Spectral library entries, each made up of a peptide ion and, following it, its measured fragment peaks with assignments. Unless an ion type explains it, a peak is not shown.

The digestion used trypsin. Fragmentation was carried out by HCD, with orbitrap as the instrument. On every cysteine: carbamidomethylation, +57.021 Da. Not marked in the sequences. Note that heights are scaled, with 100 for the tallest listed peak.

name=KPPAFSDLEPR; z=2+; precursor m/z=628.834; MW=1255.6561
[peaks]
[120.081,10] (imm F)
[129.114,5] (imm R)
[141.102,9] (int. PA-CO)
[169.097,9] (int. PA)
[175.119,6] (y(1))
[208.145,6] (b(2)-H2O)
[226.156,13] (b(2))
[272.171,33] (y(2))
[514.298,13] (y(4))
[516.261,17] (y(9)(2+))
[564.788,100] (y(10)(2+))
[619.823,6] (precursor-H2O(2+))
[620.324,12] (precursor-NH3(2+))
[716.354,6] (y(6))
[743.380,5] (b(7))
[863.422,8] (y(7))
[934.459,11] (y(8))
[985.500,7] (b(9))
[1031.512,74] (y(9))
[1128.567,13] (y(10))
ID confidence: confident

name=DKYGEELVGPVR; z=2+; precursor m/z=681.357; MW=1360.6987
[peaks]
[136.076,14] (imm Y)
[175.119,16] (y(1))
[226.118,65] (b(2)-H2O)
[244.128,46] (b(2))
[389.180,7] (b(3)-H2O)
[407.192,23] (b(3))
[428.262,27] (y(4))
[527.329,20] (y(5))
[623.841,15] (y(11)(2+))
[640.411,19] (y(6))
[672.843,8] (precursor-NH3(2+))
[769.456,27] (y(7))
[898.497,8] (y(8))
[955.519,85] (y(9))
[1118.580,100] (y(10))
ID confidence: confident

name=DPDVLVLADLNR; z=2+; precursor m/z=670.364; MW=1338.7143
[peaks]
[185.092,11] (a(2))
[213.086,20] (b(2))
[215.102,6] (int. DV)
[289.163,5] (y(2))
[312.156,13] (int. PDV)
[328.113,77] (b(3))
[399.186,20] (a(4))
[402.249,21] (y(3))
[427.181,43] (b(4))
[517.272,14] (y(4))
[540.266,36] (b(5))
[588.309,35] (y(5))
[639.337,13] (b(6))
[701.394,63] (y(6))
[800.463,68] (y(7))
[913.544,100] (y(8))
[1012.605,9] (y(9))
ID confidence: confident

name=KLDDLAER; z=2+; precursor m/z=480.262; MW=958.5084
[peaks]
[101.107,19] (a(1))
[112.087,9] (imm R-NH3)
[158.092,8] (y(1)-NH3)
[175.118,57] (y(1))
[201.086,5] (int. AE)
[224.175,10] (b(2)-H2O)
[242.185,9] (b(2))
[287.135,7] (y(2)-NH3)
[344.145,11] (int. LDD)
[375.197,10] (y(3))
[471.750,17] (precursor-NH3(2+))
[472.243,5] (b(4))
[488.281,50] (y(4))
[603.308,36] (y(5))
[718.334,100] (y(6))
[831.418,86] (y(7))
ID confidence: confident

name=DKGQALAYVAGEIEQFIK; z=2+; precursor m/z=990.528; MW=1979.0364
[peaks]
[120.081,46] (imm F)
[129.103,30] (y(1)-H2O)
[136.075,19] (imm Y)
[147.112,15] (y(1))
[226.121,16] (b(2)-H2O)
[257.124,23] (int. GQA)
[500.245,39] (b(5))
[535.321,21] (y(4))
[613.328,22] (b(6))
[684.364,42] (b(7))
[847.436,33] (b(8))
[946.492,51] (b(9))
[963.518,38] (y(8))
[982.027,37] (precursor-NH3(2+))
[1034.560,90] (y(9))
[1133.617,56] (y(10))
[1296.679,100] (y(11))
[1367.731,96] (y(12))
[1480.810,54] (y(13))
[1551.854,41] (y(14))
ID confidence: confident

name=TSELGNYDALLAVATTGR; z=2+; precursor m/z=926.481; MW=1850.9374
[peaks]
[102.055,10] (imm E)
[171.076,32] (b(2)-H2O)
[175.118,14] (y(1))
[189.087,18] (b(2))
[217.082,12] (int. SE)
[300.119,85] (b(3)-H2O)
[318.128,39] (b(3))
[431.210,10] (b(4))
[505.271,52] (y(5))
[604.336,34] (y(6))
[675.381,61] (y(7))
[788.462,69] (y(8))
[901.535,48] (y(9))
[972.564,49] (y(10))
[1087.609,89] (y(11))
[1250.649,43] (y(12))
[1364.701,26] (y(13))
[1421.734,100] (y(14))
[1534.801,18] (y(15))
ID confidence: confident